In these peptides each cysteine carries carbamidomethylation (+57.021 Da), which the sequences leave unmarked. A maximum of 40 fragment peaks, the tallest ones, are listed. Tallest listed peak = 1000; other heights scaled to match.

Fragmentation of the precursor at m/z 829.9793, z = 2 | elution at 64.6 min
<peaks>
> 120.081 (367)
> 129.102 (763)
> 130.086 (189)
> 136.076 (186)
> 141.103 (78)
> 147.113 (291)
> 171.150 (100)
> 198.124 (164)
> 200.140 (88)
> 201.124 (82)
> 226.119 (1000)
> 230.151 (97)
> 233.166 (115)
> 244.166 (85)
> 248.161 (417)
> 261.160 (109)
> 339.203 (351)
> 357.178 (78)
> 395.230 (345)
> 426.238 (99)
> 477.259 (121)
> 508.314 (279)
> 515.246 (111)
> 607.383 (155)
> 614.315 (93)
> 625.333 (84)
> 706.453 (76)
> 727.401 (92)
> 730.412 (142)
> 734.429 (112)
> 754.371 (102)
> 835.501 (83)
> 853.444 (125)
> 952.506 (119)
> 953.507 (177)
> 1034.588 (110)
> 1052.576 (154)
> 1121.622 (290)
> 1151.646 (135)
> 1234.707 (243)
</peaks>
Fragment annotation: 147.113 is y1 | 248.161 is y2 | 395.230 is y3 | 508.314 is y4 | 607.383 is y5 | 706.453 is y6 | 835.501 is y7 | 1034.588 is y9 | 1121.622 is y10 | 1234.707 is y11 | 730.412 is y13^2+ | 200.140 is b2 | 953.507 is b9 | 477.259 is b9^2+ | 1052.576 is b10 | 1151.646 is b11 | 129.102 is y1-H2O | 130.086 is y1-NH3 | 230.151 is y2-H2O | 198.124 is internal PQ-CO | 201.124 is internal LS | 226.119 is internal PQ | 233.166 is internal LF-CO | 261.160 is internal LF | 339.203 is internal PQL | 357.178 is internal QEV | 426.238 is internal PQLS | 625.333 is internal PQLSAQ | 120.081 is imm. F
Proposed peptide: KAPQLSAQEVVLFTK
Confidence: 99%
Formula: C76H127N19O22
Calculated mass: 1657.9403 Da
Share of listed intensity explained: 85%
Observed mass: 1657.944 Da
Order not fixed by the main ion series: K1-A2, P3-Q4, A7-Q8

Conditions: Digestion was done with trypsin. The fragmentation method was HCD, and the measurements were made on Q Exactive.